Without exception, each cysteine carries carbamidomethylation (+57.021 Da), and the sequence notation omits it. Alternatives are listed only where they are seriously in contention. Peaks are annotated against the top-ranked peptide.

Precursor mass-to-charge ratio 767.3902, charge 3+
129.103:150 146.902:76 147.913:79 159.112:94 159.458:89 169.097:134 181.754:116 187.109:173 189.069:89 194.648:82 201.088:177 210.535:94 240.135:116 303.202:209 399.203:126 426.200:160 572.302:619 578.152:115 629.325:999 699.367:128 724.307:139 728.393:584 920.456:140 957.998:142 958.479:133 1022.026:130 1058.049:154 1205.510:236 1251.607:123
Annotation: 303.202 y3 +VGK; 572.302 y6 +PGD; 629.325 y7 +G; 728.393 y8 +V; 187.109 b2 +VS; 129.103 y1-H2O; 169.097 b2-H2O; 240.135 b3-H2O; 159.112 a2; 201.088 internal AE; 426.200 internal PGDVG
Interpretation: VSAEQESTRGPVTMVVGPGDVGK, probability 90%
Mods: none | Mass error: +0.4 ppm | Explained intensity: 61% | Bonds covered: 5 of 22 | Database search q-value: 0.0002 | Species: Trichoplusia ni | Measured neutral mass: 2299.149 Da | Order taken from the database: V1-S2, A3-V15, P18-D20, V21-K23

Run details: The study's record names Spodoptera frugiperda and Trichoplusia ni. Recorded for this sample: strain: High Five; material: cells; extract: tryptic peptides, high pH reversed-phase prefractionated; method: MaxQuant Andromeda peak list, HCD FTMS. Protease for the digest: trypsin. Peaks come from MaxQuant's processed lists, in which most multiply charged fragments are given as 1+.